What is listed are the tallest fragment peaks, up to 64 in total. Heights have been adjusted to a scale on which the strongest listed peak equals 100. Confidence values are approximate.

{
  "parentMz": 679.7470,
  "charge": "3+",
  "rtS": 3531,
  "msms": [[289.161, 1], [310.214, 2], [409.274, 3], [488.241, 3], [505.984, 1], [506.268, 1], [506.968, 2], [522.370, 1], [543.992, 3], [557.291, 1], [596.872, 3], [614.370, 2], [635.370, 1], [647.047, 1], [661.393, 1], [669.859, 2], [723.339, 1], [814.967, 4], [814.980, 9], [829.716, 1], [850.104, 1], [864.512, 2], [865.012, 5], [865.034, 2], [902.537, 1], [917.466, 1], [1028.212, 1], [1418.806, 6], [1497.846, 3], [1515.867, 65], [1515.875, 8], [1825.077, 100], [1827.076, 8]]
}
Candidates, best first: {"VLPVIPPELRPLVPLDGGR": 0.90}
Precursor error: +2.2 ppm | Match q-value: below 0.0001 | Protein: DNA-directed RNA polymerase subunit beta' (rpoC, A0A3M7L5P4) | Observed mass: 2036.219 Da | Residues whose order the peaks leave open: V1-L2, L9-D16, G17-R19
Fragment ions: 289.16 is y3, 596.87 is y11^2, 661.39 is y12^2, 1418.81 is y13, 1515.87 is y14, 814.98 is y15^2, 864.51 is y16^2, 1825.08 is y17, 310.21 is b3, 409.27 is b4, 522.37 is b5, 1497.85 is y14-H2O

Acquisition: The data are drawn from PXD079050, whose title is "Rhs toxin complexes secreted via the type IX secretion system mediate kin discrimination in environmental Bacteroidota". The sample analysed here came from Chryseobacterium nematophagum. Sample conditions: material: culture supernatant (secreted proteins); genotype: wild type; time: overnight culture; extract: TCA precipitation. Protease for the digest: trypsin. The mass spectrometer used for acquisition was timsTOF HT.